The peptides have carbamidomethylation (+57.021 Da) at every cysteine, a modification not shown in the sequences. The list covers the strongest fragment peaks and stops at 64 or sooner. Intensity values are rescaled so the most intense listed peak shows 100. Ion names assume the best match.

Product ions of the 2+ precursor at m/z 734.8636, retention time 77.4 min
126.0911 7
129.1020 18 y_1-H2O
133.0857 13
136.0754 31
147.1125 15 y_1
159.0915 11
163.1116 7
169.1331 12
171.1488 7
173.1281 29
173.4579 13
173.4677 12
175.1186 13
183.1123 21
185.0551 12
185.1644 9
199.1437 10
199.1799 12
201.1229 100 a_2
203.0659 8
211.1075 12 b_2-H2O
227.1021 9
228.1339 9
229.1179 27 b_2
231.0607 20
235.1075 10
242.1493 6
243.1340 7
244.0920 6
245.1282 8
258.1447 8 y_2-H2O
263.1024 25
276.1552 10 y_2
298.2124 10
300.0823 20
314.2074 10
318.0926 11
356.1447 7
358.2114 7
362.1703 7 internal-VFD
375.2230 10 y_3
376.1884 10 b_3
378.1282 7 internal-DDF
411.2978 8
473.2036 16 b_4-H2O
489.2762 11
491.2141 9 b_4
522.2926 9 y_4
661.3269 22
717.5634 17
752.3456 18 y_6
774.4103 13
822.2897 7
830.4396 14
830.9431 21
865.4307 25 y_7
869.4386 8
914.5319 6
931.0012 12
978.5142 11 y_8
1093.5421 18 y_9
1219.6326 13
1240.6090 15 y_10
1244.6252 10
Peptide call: EVFDLLDDFVEK [secure]
Modifications: none | Elemental formula: C68H101N13O23 | Error: -0.5 ppm | Intensity explained: 38% | Observed mass: 1467.713 Da | Order not shown by the fragments: E1-V2

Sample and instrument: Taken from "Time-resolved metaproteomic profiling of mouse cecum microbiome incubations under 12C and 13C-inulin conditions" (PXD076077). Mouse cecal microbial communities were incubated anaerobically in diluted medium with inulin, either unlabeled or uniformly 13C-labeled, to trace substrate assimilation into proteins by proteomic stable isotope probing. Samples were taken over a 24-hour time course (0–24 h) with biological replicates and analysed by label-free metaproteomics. Enzyme: trypsin. Instrument: Orbitrap Fusion; fragmentation: HCD.